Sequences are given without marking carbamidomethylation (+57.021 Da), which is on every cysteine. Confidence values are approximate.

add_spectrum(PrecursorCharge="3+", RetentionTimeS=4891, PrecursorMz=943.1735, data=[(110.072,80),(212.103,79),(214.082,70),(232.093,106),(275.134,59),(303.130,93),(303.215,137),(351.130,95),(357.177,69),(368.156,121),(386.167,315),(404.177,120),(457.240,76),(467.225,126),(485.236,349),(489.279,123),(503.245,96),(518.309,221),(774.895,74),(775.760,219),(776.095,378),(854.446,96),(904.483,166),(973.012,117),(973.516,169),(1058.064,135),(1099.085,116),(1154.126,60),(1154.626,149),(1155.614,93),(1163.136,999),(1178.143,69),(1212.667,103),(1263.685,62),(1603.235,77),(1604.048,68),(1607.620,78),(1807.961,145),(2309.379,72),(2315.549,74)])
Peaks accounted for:
y2	303.215
y4	489.279
y7	854.446
y10	1155.614
y16	1807.961
y16²⁺	904.483
y17²⁺	973.012
y19²⁺	1058.064
y21²⁺	1163.136
y22²⁺	1212.667
b3	232.093
b4	303.130
b5	404.177
b6	503.245
y21-H2O²⁺	1154.126
y21-NH3²⁺	1154.626
b3-H2O	214.082
b5-H2O	386.167
b6-H2O	485.236
a4	275.134
internal-PIGIH	518.309
H immonium	110.072
y17²⁺+i	973.516
Best match: SSGATVPIGIHPSNLQITSLHLDADRK [good]
Intensity explained: 68%
Backbone bonds with an ion: 11 of 26
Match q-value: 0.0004
Protein's organism: Phaffia rhodozyma
Precursor neutral mass: 2826.499 Da
Order taken from the database: S1-G3, P7-I8, G9-I10, P12-I17, T18-L20, H21-D23, A24-D25, R26-K27

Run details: Species sampled: Phaffia rhodozyma. Sample conditions: strain: CBS 6938; material: cells; time: 12 h culture; extract: K-ε-GG ubiquitin remnant peptide enrichment. Proteins were subjected to digestion with trypsin. Fragmentation was carried out by HCD, with Q Exactive HF-X as the instrument.